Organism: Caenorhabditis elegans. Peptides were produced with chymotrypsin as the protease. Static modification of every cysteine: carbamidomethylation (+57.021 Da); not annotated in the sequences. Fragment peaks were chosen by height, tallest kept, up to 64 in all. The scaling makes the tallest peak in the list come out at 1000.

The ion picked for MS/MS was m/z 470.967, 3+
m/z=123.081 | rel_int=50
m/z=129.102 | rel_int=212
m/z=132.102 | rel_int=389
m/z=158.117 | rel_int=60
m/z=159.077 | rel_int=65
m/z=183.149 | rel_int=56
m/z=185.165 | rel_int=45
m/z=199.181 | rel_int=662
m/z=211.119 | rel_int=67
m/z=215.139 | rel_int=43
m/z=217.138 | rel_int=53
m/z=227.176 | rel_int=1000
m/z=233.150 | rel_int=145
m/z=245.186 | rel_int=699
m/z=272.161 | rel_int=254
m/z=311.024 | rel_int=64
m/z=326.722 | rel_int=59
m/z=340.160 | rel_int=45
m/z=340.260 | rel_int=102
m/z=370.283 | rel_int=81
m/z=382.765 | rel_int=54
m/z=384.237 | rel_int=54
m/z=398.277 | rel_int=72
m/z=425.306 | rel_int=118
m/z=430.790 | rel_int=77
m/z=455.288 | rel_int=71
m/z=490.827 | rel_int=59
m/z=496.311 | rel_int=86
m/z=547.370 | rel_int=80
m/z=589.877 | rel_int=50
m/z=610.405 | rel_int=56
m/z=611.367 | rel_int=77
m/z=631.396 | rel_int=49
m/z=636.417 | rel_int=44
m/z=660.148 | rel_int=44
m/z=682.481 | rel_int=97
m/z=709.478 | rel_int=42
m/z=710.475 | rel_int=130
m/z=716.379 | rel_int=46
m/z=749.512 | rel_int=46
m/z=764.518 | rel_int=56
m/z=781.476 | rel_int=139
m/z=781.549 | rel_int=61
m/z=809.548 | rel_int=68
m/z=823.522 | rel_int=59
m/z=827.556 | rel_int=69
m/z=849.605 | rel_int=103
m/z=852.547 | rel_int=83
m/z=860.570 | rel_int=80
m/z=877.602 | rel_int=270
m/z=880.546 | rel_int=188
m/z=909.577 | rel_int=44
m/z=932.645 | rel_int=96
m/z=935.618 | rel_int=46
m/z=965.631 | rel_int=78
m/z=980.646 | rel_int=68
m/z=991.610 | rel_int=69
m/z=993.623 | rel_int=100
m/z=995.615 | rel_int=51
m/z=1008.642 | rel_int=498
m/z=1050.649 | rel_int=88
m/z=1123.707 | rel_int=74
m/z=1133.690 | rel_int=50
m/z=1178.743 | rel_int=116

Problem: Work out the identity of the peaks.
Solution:
y1 +L: 132.102
y2 +T: 233.150
b4: 398.277
b7 +PRI: 764.518
b7++: 382.765
b8 +I: 877.602
b9 +M: 1008.642
b11 +IG: 1178.743
b11++: 589.877
y2-H2O: 215.139
y3-H2O: 272.161
y9-H2O: 995.615
b8-NH3: 860.570
b8-NH3++: 430.790
b9-NH3: 991.610
b9-NH3++: 496.311
b12-H2O++: 631.396
a4: 370.283
a8: 849.605
a9: 980.646
internal PRIIM: 611.367

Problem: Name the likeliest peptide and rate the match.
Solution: KGLVPRIIMIGTL
Confidence: 99%

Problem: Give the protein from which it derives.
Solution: Phosphate carrier protein, mitochondrial (F01G4.6, P40614), residues 291 to 303 (shared; other genes: 1).